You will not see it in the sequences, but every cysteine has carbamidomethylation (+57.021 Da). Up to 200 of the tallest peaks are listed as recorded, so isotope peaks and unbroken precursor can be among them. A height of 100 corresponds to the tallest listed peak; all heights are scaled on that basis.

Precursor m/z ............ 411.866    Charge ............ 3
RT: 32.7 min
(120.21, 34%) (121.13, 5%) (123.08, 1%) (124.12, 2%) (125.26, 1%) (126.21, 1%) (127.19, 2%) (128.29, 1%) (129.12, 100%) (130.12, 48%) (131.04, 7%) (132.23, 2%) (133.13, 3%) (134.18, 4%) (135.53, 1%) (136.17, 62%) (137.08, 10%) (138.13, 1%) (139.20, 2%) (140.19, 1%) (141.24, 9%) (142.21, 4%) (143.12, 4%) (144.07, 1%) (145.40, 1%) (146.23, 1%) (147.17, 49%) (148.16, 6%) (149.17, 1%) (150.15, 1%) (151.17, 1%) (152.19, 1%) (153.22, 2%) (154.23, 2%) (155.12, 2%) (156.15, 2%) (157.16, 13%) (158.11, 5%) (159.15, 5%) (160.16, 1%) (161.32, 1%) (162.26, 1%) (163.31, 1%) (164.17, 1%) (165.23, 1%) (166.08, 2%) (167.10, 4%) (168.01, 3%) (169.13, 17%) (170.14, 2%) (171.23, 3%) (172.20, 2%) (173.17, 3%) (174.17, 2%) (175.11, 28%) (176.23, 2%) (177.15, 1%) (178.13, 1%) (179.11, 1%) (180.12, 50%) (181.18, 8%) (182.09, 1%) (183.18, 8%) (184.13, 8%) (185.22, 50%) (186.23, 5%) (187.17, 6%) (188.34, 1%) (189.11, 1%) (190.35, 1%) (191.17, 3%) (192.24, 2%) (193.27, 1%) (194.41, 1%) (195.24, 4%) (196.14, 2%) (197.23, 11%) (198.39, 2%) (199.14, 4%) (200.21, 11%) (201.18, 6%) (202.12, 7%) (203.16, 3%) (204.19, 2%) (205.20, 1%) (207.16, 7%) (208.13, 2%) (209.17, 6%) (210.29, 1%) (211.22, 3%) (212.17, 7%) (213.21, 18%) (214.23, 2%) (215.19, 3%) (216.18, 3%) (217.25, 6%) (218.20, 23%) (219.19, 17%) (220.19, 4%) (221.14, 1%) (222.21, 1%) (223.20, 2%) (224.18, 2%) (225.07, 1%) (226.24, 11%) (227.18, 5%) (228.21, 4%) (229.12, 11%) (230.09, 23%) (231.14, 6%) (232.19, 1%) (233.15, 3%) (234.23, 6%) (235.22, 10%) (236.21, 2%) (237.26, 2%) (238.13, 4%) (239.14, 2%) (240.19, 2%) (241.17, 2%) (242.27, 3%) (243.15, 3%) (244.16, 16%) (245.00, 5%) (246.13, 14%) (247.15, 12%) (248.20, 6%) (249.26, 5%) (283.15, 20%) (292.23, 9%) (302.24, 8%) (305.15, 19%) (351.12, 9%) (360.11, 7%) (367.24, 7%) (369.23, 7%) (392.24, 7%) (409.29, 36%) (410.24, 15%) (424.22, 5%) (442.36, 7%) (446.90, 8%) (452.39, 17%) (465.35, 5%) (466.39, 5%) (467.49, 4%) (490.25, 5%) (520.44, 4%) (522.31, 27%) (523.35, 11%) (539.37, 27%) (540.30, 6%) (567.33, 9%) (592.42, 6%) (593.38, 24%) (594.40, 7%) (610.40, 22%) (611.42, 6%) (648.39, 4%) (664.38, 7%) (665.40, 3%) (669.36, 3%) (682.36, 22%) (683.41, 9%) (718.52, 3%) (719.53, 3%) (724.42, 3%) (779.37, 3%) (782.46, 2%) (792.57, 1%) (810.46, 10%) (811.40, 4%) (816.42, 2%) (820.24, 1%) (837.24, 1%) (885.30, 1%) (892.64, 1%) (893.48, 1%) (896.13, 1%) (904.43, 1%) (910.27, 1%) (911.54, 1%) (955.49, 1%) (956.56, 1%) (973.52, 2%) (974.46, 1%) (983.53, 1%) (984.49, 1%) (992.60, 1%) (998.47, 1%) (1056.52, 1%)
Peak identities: 147.17 = y1 +K, 218.20 = y2 +A, 305.15 = y3 +S, 452.39 = y4 +F, 567.33 = y5 +D, 682.36 = y6 +D, 810.46 = y7 +K, 973.52 = y8 +Y, 424.22 = b3 +LM[Oxidation]Y, 129.12 = y1-H2O, 200.21 = y2-H2O, 233.15 = a2, 120.21 = Imm-F, 136.17 = Imm-Y, 683.41 = y6 13C, 811.40 = y7 13C, 974.46 = y8 13C
Likeliest peptide: LM[Oxidation]YKDDFSAK
Match probability: 99%
Modified residues: oxidation on M2
Calculated mass: 1232.5747 Da
Intensity explained: 27%
Precursor neutral mass: 1232.576 Da
Residues the ladder does not order: L1-M2

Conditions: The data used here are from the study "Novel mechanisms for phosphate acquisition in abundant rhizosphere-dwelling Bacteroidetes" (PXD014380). The sample was obtained from Flavobacterium sp. 316. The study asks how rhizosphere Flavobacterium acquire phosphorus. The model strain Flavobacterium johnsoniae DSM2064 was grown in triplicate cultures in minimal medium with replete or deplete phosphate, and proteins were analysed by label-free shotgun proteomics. Sample details: strain: DSM2064 (UW101); treatment: phosphate deplete; dose: 50 µM KH2PO4; medium: Minimal A medium with glucose. The proteins had been digested by trypsin. Spectra from Orbitrap Fusion ETD. Expect fragment mass errors of up to 0.5 m/z.